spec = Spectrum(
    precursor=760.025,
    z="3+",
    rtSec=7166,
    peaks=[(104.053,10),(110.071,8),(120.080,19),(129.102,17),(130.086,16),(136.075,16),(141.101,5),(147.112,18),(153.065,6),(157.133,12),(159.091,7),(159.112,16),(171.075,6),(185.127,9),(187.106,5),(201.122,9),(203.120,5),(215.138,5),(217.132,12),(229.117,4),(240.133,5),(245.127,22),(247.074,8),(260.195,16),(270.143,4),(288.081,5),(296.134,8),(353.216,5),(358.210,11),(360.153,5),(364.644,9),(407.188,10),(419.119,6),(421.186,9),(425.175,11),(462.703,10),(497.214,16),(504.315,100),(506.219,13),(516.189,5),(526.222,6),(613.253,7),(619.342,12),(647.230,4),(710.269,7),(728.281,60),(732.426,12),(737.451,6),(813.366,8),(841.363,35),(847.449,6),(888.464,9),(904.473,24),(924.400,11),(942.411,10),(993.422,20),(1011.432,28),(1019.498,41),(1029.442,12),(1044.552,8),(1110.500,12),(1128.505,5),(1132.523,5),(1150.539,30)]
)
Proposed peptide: TGHETSDITSVMDGDLDPFIK
ID confidence: 99%
Alternatives: none found
Molecular formula: C97H152N24O37S | Cleavages seen: 17 of 20 | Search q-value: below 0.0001
Matched peaks: 104.053 Imm-M, 110.071 Imm-H, 120.080 Imm-F, 129.102 y1-H2O+, 130.086 y1-NH3+, 147.112 y1+, 159.112 int(SV-CO), 187.106 int(SV), 201.122 int(DI-CO), 215.138 int(IT), 217.132 int(PF-CO), 229.117 int(DI), 245.127 int(PF), 247.074 int(MD), 260.195 y2+, 288.081 int(DGD), 296.134 b3+, 358.210 int(PFI), 360.153 int(DPF), 364.644 b7++, 419.119 int(MDGD), 421.186 b8++, 425.175 b4+, 462.703 b9-H2O++, 504.315 y4+, 506.219 b10-H2O++, 526.222 b5+, 613.253 b6+, 619.342 y5+, 710.269 b7-H2O+, 728.281 b7+, 732.426 y6+, 813.366 a8+, 841.363 b8+, 847.449 y7+, 904.473 y8+, 924.400 b9-H2O+, 942.411 b9+, 1011.432 b10-H2O+, 1019.498 y9+, 1029.442 b10+, 1110.500 b11-H2O+, 1128.505 b11+, 1132.523 y10-H2O+, 1150.539 y10+

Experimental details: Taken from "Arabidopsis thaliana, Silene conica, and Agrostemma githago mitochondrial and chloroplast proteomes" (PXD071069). Recorded for this sample: organism: Arabidopsis thaliana; strain: Col-0; material: purified chloroplasts from rosette leaves; time: about 9 weeks after sowing; medium: potting mix, short day (10 h light); extract: PreOmics iST lysis, S-trap tryptic digest. Proteolysis: trypsin. Acquired on Q Exactive HF with HCD.